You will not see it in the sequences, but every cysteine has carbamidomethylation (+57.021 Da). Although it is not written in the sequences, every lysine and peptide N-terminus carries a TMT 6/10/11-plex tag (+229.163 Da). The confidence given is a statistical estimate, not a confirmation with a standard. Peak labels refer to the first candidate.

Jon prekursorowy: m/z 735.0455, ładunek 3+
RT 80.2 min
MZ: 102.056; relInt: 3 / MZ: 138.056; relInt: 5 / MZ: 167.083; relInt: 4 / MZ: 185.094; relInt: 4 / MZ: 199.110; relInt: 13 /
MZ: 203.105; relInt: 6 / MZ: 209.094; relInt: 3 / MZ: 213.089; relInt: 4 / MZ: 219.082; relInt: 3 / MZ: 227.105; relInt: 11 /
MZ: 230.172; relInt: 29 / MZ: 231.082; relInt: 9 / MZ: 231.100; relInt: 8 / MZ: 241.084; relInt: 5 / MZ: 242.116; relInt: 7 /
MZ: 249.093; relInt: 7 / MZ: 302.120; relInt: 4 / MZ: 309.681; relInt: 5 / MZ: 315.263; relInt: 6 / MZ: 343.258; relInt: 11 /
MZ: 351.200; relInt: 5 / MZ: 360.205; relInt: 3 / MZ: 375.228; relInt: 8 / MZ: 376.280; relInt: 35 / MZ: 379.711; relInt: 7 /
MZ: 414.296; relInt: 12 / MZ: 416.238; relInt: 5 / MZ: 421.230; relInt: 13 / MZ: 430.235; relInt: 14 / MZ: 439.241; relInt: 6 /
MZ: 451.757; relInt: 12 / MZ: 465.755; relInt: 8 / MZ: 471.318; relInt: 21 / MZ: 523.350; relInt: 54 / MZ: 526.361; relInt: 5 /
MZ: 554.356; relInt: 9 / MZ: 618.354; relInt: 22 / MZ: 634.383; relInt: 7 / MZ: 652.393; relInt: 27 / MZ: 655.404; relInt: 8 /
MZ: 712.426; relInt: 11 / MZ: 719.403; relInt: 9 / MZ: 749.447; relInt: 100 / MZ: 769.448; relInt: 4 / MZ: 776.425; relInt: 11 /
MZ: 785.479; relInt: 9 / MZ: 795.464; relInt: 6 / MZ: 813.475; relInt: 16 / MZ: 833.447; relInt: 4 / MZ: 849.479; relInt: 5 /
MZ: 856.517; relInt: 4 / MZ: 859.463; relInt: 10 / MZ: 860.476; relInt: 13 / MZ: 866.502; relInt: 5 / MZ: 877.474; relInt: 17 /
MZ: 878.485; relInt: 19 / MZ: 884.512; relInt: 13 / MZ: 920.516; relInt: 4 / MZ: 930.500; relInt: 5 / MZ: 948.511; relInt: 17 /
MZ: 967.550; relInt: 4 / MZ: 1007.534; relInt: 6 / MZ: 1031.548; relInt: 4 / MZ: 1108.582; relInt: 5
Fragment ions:
376.280 y1 +K
523.350 y2 +F
652.393 y3 +E
749.447 y4 +P
375.228 y4^2
878.485 y5 +E
1007.534 y6 +E
1108.582 y7 +T
343.258 b1 +L
414.296 b2 +A
471.318 b3 +G
618.354 b4 +M(ox)
719.403 b5 +T
776.425 b6 +G
877.474 b7 +T
948.511 b8 +A
634.383 y3-18
860.476 y5-18
554.356 b4-64
655.404 b5-64
712.426 b6-64
813.475 b7-64
859.463 b7-18
884.512 b8-64
930.500 b8-18
1031.548 b9-64
315.263 a1
849.479 a7
920.516 a8
199.110 internal EP-28
203.105 internal TE-28
209.094 internal EP-18
213.089 internal TE-18
219.082 internal AM(ox)
227.105 internal EP
231.082 internal M(ox)T-18
231.100 internal TE
249.093 internal M(ox)T
102.056 imm(E)
230.172 cleaved tag
Plausible peptides:
#1 LAGM(ox)TGTAM(ox)TEEPEFK: secure
Modifications: oxidation on M4 and oxidation on M9
Mass error: +8.7 ppm
Matched intensity: 80%
Bonds covered: 15 of 15
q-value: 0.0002
Source protein: Protein translocase subunit SecA (secA, Q24MT3)
Residues the ladder does not order: none

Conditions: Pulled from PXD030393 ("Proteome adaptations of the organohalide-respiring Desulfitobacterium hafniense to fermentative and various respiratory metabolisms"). Sample origin: Desulfitobacterium hafniense DCB-2. Sample conditions: strain: DCB-2; material: cells; extract: OFF-Gel peptide fraction; fraction: 02. Digestion: trypsin. Data were collected with HCD fragmentation on Orbitrap Fusion Lumos.